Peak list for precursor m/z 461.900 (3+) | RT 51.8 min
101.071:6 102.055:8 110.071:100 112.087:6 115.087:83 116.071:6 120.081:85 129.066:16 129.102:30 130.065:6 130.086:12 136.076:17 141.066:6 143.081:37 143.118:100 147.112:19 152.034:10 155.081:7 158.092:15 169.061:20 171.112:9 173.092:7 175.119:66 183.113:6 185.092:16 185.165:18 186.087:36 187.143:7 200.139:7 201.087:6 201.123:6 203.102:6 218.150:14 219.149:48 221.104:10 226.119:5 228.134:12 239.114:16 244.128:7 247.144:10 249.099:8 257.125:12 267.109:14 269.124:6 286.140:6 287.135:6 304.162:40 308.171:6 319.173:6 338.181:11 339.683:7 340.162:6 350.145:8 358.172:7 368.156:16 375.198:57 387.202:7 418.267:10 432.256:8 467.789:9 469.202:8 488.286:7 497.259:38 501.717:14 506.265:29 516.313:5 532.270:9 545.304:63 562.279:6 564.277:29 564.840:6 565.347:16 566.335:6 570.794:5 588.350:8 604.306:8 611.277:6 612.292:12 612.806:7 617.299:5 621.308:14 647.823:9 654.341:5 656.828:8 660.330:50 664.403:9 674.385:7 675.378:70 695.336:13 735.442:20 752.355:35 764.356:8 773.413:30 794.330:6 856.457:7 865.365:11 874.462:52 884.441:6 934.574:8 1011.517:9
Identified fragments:
mz,ion
175.119,y1 +R
304.162,y2 +E
375.198,y3 +A
488.286,y4 +L
545.304,y5 +G
660.330,y6 +D
773.413,y7 +I
874.462,y8 +T
1011.517,y9 +H
506.265,y9^2+
621.308,y11^2+ +TE
656.828,y12^2+ +A
143.081,b2 +AA
244.128,b3 +T
611.277,b6 +EHT
158.092,y1-NH3
287.135,y2-NH3
358.172,y3-NH3
856.457,y8-H2O
497.259,y9-H2O^2+
647.823,y12-H2O^2+
226.119,b3-H2O
115.087,a2
143.118,internal GL-CO
155.081,internal AT-H2O
171.112,internal GL
173.092,internal AT
201.087,internal AE
221.104,internal HT-H2O
239.114,internal HT
249.099,internal EH-H2O
267.109,internal EH
286.140,internal IDG
350.145,internal TEH-H2O
368.156,internal TEH
469.202,internal TEHT
102.055,imm. E
110.071,imm. H
112.087,imm. R-NH3
Leading candidate: AATEHTIDGLAER, probability 0.99
Modified residues: none
Calculated monoisotopic mass: 1382.6790 Da
Share of listed intensity explained: 54%
Bond coverage: 12 of 12
Source protein: Uncharacterized protein (D9Q98_008985, A0A9D4TGZ0)
Location: 545-557
Order taken from the database: none
Apparently also in the isolation window: GQAVFSIAK, charge 2, m/z 460.76; its peaks: y1 147.112, b2 186.087, y2 218.150, b3 257.125, y4 418.267, y6 664.403, y7 735.442

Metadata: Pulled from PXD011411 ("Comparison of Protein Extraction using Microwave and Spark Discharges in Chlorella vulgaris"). The sample under study is from Chlorella vulgaris. Proteins were proteolysed with trypsin. Fragment spectra were generated by HCD and measured on Q Exactive.